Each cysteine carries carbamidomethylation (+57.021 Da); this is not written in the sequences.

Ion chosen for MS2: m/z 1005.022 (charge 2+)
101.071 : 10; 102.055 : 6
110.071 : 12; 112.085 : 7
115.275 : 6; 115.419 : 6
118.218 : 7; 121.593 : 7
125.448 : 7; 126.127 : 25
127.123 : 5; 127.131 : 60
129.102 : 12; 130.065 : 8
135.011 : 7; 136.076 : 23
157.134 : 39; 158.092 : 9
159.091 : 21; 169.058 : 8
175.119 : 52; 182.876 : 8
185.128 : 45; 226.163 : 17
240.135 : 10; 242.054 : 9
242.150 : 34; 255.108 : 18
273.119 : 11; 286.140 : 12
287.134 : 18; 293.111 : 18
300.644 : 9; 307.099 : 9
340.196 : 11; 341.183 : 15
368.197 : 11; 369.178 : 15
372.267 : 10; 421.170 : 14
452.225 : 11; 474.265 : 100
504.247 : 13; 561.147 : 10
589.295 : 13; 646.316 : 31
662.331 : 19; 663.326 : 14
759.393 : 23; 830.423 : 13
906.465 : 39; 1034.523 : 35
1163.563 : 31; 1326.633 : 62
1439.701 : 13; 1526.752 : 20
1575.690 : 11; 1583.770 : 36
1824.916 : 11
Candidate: ALIQGSIYEQFLGDAVER
Reliability: 99%
Other candidates: none
Chemical formula: C90H141N23O29 | Calculated monoisotopic mass: 2008.0266 Da | Intensity explained: 64% | Backbone bonds with an ion: 13 of 17 | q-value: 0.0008 | From protein: Aldehyde dehydrogenase family protein (KCV87_15035, A0AA45R6Y7) | Location: 308-325 | Measured neutral mass: 2008.029 Da | Order not fixed by the main ion series: A1-L2, I3-Q4, A15-E17
Peak labels: {"175.119": "y1", "474.265": "y4", "589.295": "y5", "646.316": "y6", "759.393": "y7", "906.465": "y8", "1034.523": "y9", "1163.563": "y10", "1326.633": "y11", "1439.701": "y12", "1526.752": "y13", "1583.770": "y14", "1824.916": "y16", "185.128": "b2", "158.092": "y1-NH3", "287.134": "y2-NH3", "157.134": "a2", "242.150": "internal IQ", "255.108": "internal QGS-H2O", "273.119": "internal QGS", "286.140": "internal LGD", "293.111": "internal YE", "421.170": "internal YEQ", "101.071": "immonium Q", "102.055": "immonium E", "112.085": "immonium R-NH3", "136.076": "immonium Y"}

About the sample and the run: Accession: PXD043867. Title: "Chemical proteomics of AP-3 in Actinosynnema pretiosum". In terms of species, the sample is from Actinosynnema pretiosum. Experimental condition: strain: ATCC 31280; material: mycelium cell lysate; genotype: wild type; extract: photoaffinity probe pull-down, streptavidin enrichment; tmt mix: dead-YNE control probe (126) and QG-YNE AP-3 probe (127). The enzyme used for digestion was trypsin. For these measurements the instrument was Orbitrap Fusion Lumos and fragmentation was done by HCD.